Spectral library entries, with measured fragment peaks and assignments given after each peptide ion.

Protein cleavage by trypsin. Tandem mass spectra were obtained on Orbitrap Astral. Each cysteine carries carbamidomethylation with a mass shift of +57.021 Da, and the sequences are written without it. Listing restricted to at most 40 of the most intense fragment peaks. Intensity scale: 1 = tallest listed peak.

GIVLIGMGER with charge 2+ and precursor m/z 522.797
- 110.071 ... 0.074
- 120.081 ... 0.071
- 143.118 ... 0.421 a2
- 169.133 ... 0.075
- 171.113 ... 0.483 b2
- 175.119 ... 0.162 y1
- 185.165 ... 0.185 internal IV-CO
- 199.180 ... 0.075
- 213.159 ... 0.151 internal IV
- 225.159 ... 0.177
- 233.132 ... 0.101
- 270.181 ... 0.874 b3
- 283.048 ... 0.165
- 284.196 ... 0.079 internal LIG
- 285.044 ... 0.066
- 355.270 ... 0.068 a4
- 361.183 ... 0.074 y3
- 383.265 ... 0.233 b4
- 460.286 ... 0.057
- 492.223 ... 0.095 y4
- 505.148 ... 0.114
- 505.260 ... 0.083
- 506.107 ... 0.078
- 549.244 ... 1.000 y5
- 559.356 ... 0.068
- 597.833 ... 0.076
- 654.874 ... 0.075
- 662.328 ... 0.638 y6
- 775.413 ... 0.467 y7
- 811.439 ... 0.053
- 874.480 ... 0.148 y8
- 875.483 ... 0.216
Conf.: high

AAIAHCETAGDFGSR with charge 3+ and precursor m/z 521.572
- 110.071 ... 0.356 immonium H
- 115.086 ... 0.608 a2
- 120.081 ... 0.367 immonium F
- 143.081 ... 0.456 b2
- 155.082 ... 0.086
- 157.133 ... 0.095
- 175.119 ... 0.281 y1
- 203.102 ... 0.091
- 209.103 ... 0.305 internal AH
- 233.623 ... 0.085 y4^2+
- 282.051 ... 0.097
- 283.048 ... 0.192
- 284.047 ... 0.118
- 298.096 ... 0.127 internal HC
- 319.172 ... 0.519 y3
- 322.187 ... 0.166 internal IAH
- 369.133 ... 0.087 internal AHC
- 418.035 ... 0.092
- 421.752 ... 0.265
- 449.213 ... 0.088 y4-NH3
- 464.262 ... 0.092 b5
- 466.240 ... 1.000 y4
- 498.175 ... 0.088 internal AHCE
- 581.213 ... 0.102
- 581.266 ... 0.211 y5
- 599.222 ... 0.091
- 618.756 ... 0.329 y11^2+
- 638.288 ... 0.873 y6
- 654.273 ... 0.106 y12^2+
- 694.296 ... 0.090
- 709.325 ... 0.367 y7
- 710.817 ... 0.162 y13^2+
- 712.306 ... 0.087
- 753.332 ... 0.138 b7
- 810.373 ... 0.211 y8
- 836.372 ... 0.158 b8-H2O
- 842.497 ... 0.149
- 854.382 ... 0.090 b8
- 939.417 ... 0.150 y9
- 1099.445 ... 0.222 y10
Conf.: high